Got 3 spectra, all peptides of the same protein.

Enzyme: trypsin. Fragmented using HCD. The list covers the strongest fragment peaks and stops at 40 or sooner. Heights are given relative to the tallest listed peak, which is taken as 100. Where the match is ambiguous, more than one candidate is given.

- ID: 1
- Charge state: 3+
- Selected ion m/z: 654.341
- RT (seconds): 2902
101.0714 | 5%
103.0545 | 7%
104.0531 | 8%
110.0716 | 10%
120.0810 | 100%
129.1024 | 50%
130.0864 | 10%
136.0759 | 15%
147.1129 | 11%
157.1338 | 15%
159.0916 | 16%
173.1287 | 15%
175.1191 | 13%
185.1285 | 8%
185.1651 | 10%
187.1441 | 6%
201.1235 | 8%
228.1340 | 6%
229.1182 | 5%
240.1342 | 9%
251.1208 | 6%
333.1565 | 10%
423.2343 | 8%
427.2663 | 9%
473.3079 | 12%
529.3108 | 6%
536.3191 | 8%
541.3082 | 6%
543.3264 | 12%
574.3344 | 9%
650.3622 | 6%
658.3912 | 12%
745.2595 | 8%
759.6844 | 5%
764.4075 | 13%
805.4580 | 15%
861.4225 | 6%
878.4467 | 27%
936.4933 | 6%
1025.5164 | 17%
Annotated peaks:
473.3079: y4
658.3912: y6
805.4580: y7
936.4933: y8
185.1285: b2
423.2343: b4
536.3191: b5
650.3622: b6
764.4075: b7
878.4467: b8
1025.5164: b9
861.4225: b8-NH3
157.1338: a2
228.1340: int(LN)
333.1565: int(FGQ)
427.2663: int(GQKL)
101.0714: Q immonium
104.0531: M immonium
110.0716: H immonium
120.0810: F immonium
Best candidate: AITHLNNNFMFGQKLNV
Chance of being right: 99%

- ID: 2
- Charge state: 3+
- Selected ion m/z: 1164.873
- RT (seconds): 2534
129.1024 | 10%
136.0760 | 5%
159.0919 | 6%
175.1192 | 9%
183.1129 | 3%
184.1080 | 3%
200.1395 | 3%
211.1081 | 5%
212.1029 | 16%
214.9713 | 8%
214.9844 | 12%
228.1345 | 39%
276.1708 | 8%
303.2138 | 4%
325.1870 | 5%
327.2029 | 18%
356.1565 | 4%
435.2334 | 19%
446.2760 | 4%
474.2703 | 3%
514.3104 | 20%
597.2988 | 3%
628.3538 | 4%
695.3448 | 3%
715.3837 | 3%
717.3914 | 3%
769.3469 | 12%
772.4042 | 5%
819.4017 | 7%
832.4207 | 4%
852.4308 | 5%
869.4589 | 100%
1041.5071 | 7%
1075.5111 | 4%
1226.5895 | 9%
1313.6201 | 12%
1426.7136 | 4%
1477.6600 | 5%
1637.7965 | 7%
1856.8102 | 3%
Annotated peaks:
175.1192: y1
303.2138: y2
514.3104: y4
628.3538: y5
715.3837: y6
772.4042: y7
869.4589: y8
435.2334: y8++
1041.5071: y10
1226.5895: y12
1313.6201: y13
1426.7136: y14
1637.7965: y16
819.4017: y16++
228.1345: b2
327.2029: b3
474.2703: b4
717.3914: b6
832.4207: b7
1075.5111: b9
1477.6600: b12
852.4308: y8-NH3
211.1081: b2-NH3
200.1395: a2
446.2760: a4
184.1080: int(NP-CO)
212.1029: int(NP)
276.1708: int(FK)
325.1870: int(PNL)
356.1565: int(PGSN)
597.2988: int(PNLSGQ)
136.0760: Y immonium
159.0919: W immonium
Best candidate: LNVFKN[+0.9840]DQDTWDYTNPNLSGQGDPGSNPNKR
Chance of being right: 98%

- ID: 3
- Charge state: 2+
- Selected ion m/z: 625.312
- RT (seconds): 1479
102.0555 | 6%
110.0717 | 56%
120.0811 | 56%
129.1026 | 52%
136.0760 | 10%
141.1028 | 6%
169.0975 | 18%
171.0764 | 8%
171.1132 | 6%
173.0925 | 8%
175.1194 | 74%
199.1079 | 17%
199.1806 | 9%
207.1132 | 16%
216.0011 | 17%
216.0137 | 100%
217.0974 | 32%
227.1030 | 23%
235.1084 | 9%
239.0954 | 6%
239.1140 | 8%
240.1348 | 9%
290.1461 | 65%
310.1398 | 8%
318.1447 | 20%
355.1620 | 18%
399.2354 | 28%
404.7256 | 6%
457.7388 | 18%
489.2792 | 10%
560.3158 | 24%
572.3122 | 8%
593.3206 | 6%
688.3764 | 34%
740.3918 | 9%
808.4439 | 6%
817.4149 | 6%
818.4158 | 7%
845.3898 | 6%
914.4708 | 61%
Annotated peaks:
175.1194: y1
290.1461: y2
489.2792: y4
560.3158: y5
688.3764: y6
817.4149: y7
914.4708: y8
457.7388: y8++
235.1084: b2
217.0974: b2-H2O
318.1447: b3-H2O
207.1132: a2
171.1132: int(TP-CO)
199.1079: int(TP)
227.1030: int(PE)
355.1620: int(PEQ)
399.2354: int(QAAK)
102.0555: E immonium
120.0811: F immonium
Best candidate: FSTPEQAAKN[+0.9840]R
Chance of being right: 99%

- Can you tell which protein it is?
  Heterogeneous nuclear ribonucleoprotein L (HNRNPL, P14866, Homo sapiens).

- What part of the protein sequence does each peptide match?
  LNVFKNDQDTWDYTNPNLSGQGDPGSNPNKR (273-303), AITHLNNNFMFGQKLNV (435-451), FSTPEQAAKNR (485-495).

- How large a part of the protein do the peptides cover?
  Coverage: 59 of 589 residues, 10%.